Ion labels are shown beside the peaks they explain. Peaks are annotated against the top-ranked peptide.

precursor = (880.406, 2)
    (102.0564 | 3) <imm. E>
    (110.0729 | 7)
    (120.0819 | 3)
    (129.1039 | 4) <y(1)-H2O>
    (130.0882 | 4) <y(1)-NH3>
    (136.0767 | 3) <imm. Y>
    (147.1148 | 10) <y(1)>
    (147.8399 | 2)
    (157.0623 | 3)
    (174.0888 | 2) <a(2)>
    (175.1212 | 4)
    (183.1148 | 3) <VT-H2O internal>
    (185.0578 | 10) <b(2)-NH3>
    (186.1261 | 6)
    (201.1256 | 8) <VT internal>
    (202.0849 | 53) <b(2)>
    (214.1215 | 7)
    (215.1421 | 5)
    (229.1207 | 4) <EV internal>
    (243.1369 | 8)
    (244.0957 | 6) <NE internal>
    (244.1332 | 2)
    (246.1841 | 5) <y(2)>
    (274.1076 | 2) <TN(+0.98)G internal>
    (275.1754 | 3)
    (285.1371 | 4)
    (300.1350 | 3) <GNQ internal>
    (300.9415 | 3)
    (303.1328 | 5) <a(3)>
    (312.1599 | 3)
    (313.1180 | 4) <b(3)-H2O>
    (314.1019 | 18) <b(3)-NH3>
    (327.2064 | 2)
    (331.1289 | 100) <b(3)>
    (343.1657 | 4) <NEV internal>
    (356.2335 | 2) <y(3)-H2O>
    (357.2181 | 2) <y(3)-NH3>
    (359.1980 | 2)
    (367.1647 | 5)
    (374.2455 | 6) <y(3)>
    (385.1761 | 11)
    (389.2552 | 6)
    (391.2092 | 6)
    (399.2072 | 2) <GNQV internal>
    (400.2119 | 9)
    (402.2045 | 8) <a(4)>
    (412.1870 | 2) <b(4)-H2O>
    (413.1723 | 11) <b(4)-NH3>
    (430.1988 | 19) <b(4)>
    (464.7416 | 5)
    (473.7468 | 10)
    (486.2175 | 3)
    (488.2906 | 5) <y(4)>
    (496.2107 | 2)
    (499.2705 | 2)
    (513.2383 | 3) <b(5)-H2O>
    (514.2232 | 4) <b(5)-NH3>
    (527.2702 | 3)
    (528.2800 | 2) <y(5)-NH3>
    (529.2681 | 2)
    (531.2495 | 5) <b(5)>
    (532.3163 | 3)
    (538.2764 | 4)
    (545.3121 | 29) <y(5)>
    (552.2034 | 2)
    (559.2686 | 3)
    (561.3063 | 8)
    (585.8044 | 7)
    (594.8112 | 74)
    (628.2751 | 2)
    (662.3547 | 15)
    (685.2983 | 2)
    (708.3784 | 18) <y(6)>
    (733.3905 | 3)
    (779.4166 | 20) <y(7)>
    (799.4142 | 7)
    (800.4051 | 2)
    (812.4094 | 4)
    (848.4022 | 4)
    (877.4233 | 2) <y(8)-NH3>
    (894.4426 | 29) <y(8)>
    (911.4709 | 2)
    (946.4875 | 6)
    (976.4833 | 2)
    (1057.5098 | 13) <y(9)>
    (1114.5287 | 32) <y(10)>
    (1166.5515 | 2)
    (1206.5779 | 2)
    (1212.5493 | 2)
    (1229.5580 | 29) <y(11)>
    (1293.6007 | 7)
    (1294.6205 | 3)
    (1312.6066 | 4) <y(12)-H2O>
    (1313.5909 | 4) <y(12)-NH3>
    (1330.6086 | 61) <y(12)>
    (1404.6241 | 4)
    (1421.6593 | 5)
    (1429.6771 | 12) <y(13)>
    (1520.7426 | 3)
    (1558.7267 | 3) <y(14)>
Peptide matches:
  SNEVTN(+0.98)GYDAYGNQVK | 0.99
Modifications: deamidation on N6; Matched intensity: 66%; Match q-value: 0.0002; Source protein: dextransucrase (KIJ07_01180, A0ABS7V231); Location: 198-213; Taxon: Leuconostoc gelidum

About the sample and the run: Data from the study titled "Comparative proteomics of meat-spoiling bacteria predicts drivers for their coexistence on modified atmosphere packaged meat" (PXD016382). Conditions of this sample: material: bacterial cells; medium: meat simulation medium; time: exponential growth phase. Cleaved with trypsin. Acquisition: HCD on Q Exactive HF-X.